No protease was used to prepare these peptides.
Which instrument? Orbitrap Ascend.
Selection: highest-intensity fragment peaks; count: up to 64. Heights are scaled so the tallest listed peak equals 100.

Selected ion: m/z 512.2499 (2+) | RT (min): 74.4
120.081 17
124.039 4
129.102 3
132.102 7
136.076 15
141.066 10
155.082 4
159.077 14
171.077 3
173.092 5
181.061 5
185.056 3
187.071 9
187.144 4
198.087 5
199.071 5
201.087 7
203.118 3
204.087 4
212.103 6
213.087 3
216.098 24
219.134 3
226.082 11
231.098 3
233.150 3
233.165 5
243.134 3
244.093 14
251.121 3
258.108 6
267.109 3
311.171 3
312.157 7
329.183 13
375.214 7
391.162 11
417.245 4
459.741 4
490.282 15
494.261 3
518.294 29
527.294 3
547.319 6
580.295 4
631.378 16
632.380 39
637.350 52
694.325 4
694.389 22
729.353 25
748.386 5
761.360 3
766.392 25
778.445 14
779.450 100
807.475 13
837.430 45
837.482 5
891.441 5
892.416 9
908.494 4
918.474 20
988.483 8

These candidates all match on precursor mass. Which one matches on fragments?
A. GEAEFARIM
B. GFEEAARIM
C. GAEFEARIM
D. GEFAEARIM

A
Matched b and y ions per candidate: 7 for A, 2 for B, 4 for C and 4 for D.

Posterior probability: 99%
What each peak is: 120.081 -> imm. F; 159.077 -> a2; 187.071 -> b2; 258.108 -> b3; 375.214 -> FAR internal; 490.282 -> y4; 637.350 -> y5; 748.386 -> y6-H2O; 761.360 -> b7; 766.392 -> y6; 837.430 -> y7
Probable second peptide in the scan: NEFLTREL [z=2] - 132.102 -> y1; 244.093 -> b2; 391.162 -> b3; 417.245 -> y3; 518.294 -> y4; 631.378 -> y5; 778.445 -> y6